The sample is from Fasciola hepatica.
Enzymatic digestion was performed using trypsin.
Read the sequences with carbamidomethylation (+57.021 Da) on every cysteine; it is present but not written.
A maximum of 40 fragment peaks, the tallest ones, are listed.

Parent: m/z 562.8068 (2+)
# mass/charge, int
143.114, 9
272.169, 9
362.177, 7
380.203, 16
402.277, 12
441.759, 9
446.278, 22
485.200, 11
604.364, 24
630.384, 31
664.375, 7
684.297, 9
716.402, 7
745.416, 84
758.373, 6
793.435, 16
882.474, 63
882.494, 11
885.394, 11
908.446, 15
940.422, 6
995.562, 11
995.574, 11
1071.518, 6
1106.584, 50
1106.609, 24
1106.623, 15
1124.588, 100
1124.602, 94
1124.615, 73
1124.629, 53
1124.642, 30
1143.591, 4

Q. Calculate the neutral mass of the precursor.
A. The neutral mass is 1123.599 Da, from (m/z − 1.00728) × 2.

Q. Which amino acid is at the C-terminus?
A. It is arginine (R).

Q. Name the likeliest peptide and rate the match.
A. ELHDAISALR (prob. 0.99)

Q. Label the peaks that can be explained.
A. 446.278 -> y4 | 630.384 -> y6 | 745.416 -> y7 | 882.474 -> y8 | 995.562 -> y9 | 362.177 -> b3-H2O | 1124.602 -> parent

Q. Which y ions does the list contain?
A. y4, y6, y7, y8 and y9.

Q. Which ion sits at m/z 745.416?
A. For m/z 745.416, the assignment is y7: the last 7 residues (DAISALR), charge 1+.

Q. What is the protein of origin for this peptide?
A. E3 ubiquitin-protein ligase (D915_007478, A0A4E0R1D9), residues 170 to 179.